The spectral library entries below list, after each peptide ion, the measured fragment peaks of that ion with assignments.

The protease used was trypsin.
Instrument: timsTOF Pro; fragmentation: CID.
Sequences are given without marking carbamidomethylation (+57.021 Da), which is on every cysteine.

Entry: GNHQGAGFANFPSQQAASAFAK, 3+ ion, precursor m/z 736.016
397.212: 287 <y8 2+>
406.686: 496
452.734: 363 <y9-NH3 2+>
462.516: 296
469.699: 341
471.709: 269
481.229: 302
502.227: 484
514.201: 366
524.285: 278
528.731: 859
529.260: 281
542.242: 366 <b11-H2O 2+>
542.729: 475 <b11-NH3 2+>
545.769: 296
552.749: 526
554.787: 481
559.196: 372
569.508: 605
569.763: 471
577.755: 330
583.246: 623
594.318: 1191 <y6>
622.267: 740 <b7>
622.578: 351
626.815: 2068 <y12 2+>
665.366: 541 <y7>
666.351: 336
684.798: 269
691.767: 444
702.384: 435
707.808: 450
724.690: 465
725.684: 287
737.685: 369
741.331: 605
748.844: 305
762.830: 293 <b15-NH3 2+>
769.342: 656 <b8>
784.398: 514
793.420: 1902 <y8>
806.859: 789 <b16 2+>
819.870: 399
822.369: 299 <b9-H2O>
840.362: 565 <b9>
842.381: 1221 <b17 2+>
921.471: 1104 <y9>
927.411: 284
954.409: 934
954.412: 1493 <b10>
954.456: 381
955.407: 1364 <b10 13C>
969.402: 320
996.949: 333
1008.513: 1632 <y10>
1038.426: 850
1067.432: 426
1073.490: 1170 <a11>
1083.468: 677 <b11-H2O>
1101.478: 3904
1101.483: 2225 <b11>
1105.560: 10000 <y11>
2188.001: 2482
2206.029: 6455 <p>
How sure: near certain, 99%

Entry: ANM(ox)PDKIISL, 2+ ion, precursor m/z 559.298
219.131: 378 <y2>
298.672: 516
333.119: 1201 <b3>
367.060: 681
401.210: 382
407.184: 440
436.237: 747
442.231: 436
453.237: 485
454.266: 1472 <internal PDKI>
457.751: 605 <y8-H2O 2+>
467.267: 431
495.235: 396
498.282: 511
506.268: 449
519.283: 1462
520.095: 538
527.779: 382
539.352: 396
541.370: 400
543.239: 400
547.392: 391
549.279: 809
550.807: 378
551.205: 369
551.308: 436
551.720: 476
567.350: 880
573.396: 889 <y5>
629.328: 671
642.851: 365
643.348: 387
654.373: 560 <internal PDKIIS>
662.360: 498
663.364: 565
673.291: 3037 <b6>
688.421: 1285 <y6>
700.388: 369
707.379: 574
711.338: 369
722.380: 916 <b7-CH4SO>
722.453: 369
758.391: 774
785.472: 6763 <y7>
786.375: 10000 <b7>
791.400: 391
811.384: 511
829.420: 774
836.472: 596
855.506: 756
860.442: 405
873.468: 396
888.410: 658
899.460: 6108 <b8>
904.470: 382
906.430: 1201
906.455: 671
915.460: 809
933.503: 453
970.498: 511
975.408: 667
986.488: 2255 <b9>
1053.586: 2917
1118.580: 2285
How sure: near certain, 99%